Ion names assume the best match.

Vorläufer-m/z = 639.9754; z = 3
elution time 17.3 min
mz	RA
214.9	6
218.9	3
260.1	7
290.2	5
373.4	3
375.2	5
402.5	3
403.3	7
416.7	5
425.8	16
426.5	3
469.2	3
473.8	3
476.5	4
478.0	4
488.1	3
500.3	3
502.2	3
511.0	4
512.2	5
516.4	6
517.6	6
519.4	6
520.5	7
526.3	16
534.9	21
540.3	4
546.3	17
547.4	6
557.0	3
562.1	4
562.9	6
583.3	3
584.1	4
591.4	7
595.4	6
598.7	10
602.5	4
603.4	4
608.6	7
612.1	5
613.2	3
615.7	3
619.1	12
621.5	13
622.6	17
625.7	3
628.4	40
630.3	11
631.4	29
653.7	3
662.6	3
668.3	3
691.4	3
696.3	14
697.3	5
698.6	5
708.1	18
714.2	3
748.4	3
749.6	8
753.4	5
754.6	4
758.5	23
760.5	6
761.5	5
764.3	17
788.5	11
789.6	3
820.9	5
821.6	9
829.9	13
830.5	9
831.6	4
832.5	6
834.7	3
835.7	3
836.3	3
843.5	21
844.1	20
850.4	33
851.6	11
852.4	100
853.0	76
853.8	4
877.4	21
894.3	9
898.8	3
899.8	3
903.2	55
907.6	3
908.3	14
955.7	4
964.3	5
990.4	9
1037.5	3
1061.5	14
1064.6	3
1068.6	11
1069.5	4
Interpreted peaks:
m/z 260.1: y2+
m/z 595.4: y5+
m/z 696.3: y6+
m/z 753.4: y7+
m/z 850.4: y8+
m/z 425.8: y8++
m/z 708.1: y13++
m/z 758.5: y14++
m/z 852.4: y16++
m/z 903.2: y17++
m/z 403.3: b4+
m/z 1068.6: b10+
m/z 534.9: b10++
m/z 829.9: b16++
m/z 749.6: y14-H2O++
m/z 843.5: y16-H2O++
m/z 877.4: b17-H2O++
m/z 697.3: y6+ isotope
m/z 851.6: y8+ isotope
m/z 1069.5: b10+ isotope
Suggested sequence: ITGMTGHQQNPGTGYDLK, probability 0.99
Modifications: none
Elemental formula: C81H128N24O28S
Error: -0.4 ppm
Cleavages seen: 9 of 17
Neutral mass: 1916.904 Da

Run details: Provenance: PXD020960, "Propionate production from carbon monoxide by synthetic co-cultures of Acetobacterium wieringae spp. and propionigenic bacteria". Species listed for the study: Acetobacterium wieringae and Anaerotignum neopropionicum DSM 3847. Cell pellets lysed in SDS buffer with sonication; 60 µg protein run shortly on SDS-PAGE, lane cut into four slices, reduced, alkylated, in-gel trypsin digested, C18 cleanup; nanoLC C18 reversed phase, LTQ-Orbitrap XL positive mode, data-dependent CID MS/MS, label-free quantitation. The sample: strain: Acetobacterium wieringae strain JM + Anaerotignum neopropionicum DSM 3847; material: cell pellet; treatment: carbon monoxide with 20 mM acetate; medium: basal medium with 1 mM formate, 0.1 g/L yeast extract, 20 mM acetate, CO/N2/CO2 (50:30:20) headspace; time: day 4; extract: SDS lysate, in-gel trypsin digest; fraction: gel slice 2. Cleaved with trypsin. Dissociation method: CID. Fragment m/z values are accurate only to about 0.5.